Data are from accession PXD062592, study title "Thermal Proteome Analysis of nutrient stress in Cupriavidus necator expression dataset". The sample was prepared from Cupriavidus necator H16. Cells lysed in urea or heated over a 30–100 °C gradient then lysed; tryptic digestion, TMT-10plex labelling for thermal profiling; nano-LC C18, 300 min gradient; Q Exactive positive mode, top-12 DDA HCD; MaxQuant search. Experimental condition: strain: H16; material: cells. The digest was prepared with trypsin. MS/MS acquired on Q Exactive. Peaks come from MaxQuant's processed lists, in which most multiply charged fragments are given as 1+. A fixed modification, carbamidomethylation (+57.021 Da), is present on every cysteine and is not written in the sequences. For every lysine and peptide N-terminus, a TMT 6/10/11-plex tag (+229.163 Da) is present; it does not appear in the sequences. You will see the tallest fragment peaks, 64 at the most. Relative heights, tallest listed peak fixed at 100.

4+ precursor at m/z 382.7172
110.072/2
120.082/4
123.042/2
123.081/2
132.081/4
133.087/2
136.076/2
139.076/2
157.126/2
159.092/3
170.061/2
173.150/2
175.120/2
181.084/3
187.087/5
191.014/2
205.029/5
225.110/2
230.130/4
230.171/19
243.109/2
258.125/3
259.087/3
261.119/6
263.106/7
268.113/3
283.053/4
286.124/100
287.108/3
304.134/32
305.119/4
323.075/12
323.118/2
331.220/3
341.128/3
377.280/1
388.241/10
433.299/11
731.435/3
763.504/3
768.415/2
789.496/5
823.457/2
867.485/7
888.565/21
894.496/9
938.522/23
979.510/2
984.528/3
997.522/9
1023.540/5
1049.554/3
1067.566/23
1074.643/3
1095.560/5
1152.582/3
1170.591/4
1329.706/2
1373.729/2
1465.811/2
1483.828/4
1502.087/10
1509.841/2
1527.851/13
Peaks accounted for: none
Proposed peptides: no reliable match